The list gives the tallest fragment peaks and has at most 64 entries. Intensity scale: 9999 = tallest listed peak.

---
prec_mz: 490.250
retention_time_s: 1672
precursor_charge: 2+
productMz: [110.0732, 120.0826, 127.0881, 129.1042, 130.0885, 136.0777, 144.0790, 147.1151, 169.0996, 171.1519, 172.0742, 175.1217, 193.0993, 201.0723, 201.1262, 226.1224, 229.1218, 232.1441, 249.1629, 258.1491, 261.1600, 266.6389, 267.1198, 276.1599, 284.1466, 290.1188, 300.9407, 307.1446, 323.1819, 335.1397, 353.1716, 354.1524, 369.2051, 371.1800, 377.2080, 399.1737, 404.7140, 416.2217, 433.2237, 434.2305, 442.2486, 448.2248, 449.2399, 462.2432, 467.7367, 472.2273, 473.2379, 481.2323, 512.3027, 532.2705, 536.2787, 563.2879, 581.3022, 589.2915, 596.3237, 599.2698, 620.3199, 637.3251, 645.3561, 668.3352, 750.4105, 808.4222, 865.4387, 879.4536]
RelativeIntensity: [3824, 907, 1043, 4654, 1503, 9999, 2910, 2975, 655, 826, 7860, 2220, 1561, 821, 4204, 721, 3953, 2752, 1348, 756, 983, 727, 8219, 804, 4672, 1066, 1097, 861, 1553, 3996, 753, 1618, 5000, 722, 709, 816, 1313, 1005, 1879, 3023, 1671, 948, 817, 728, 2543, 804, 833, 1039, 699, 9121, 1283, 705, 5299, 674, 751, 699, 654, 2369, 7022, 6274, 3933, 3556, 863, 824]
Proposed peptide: (cam)-GGYLYHGR
Probability: 0.90
Chemical formula: C44H62N14O12
Monoisotopic mass: 978.4672 Da
Cleavages seen: 7 of 7
Neutral mass: 978.485 Da
Stretches of unproven order: none
Peak identities: 136.0777 immonium Y, 532.2705 y4, 172.0742 b2, 645.3561 y5, 369.2051 y3, 335.1397 b3, 110.0732 immonium H, 808.4222 y6, 144.0790 a2, 232.1441 y2, 175.1217 y1, 433.2237 y7++, 323.1819 y5++, 404.7140 y6++, 448.2248 b4, 865.4387 y7, 307.1446 a3, 266.6389 y4++

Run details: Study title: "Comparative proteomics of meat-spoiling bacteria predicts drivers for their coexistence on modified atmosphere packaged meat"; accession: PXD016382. Experimental condition: material: bacterial cells; medium: meat simulation medium; time: exponential growth phase. For digestion, trypsin was used. How were the spectra acquired? On Q Exactive HF-X, using HCD.